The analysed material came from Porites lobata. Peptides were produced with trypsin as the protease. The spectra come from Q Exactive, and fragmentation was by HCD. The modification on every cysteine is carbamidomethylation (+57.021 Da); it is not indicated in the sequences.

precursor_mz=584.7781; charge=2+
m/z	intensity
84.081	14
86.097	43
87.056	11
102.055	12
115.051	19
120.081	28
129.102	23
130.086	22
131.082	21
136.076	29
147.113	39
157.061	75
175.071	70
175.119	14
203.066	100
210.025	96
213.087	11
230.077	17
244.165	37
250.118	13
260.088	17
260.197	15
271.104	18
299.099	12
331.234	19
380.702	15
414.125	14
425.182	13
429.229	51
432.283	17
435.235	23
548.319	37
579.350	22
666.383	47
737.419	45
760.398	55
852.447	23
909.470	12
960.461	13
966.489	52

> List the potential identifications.
SDGGDASFTALK
Estimated probability: 99%

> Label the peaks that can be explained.
b2: 203.066
a2: 175.071
y10: 966.489
y6: 666.383
y7: 737.419
imm(L/I): 86.097
y1: 147.113
imm(F): 120.081
y8: 852.447
y1-H2O: 129.102
y1-NH3: 130.086
y5: 579.350
y3: 331.234
internal GG: 115.051
internal DGG: 230.077
b3: 260.088
y4: 432.283
y2: 260.197
imm(K-NH3): 84.081
b5-H2O: 414.125
b4-H2O: 299.099
y9: 909.470
internal GG-CO: 87.056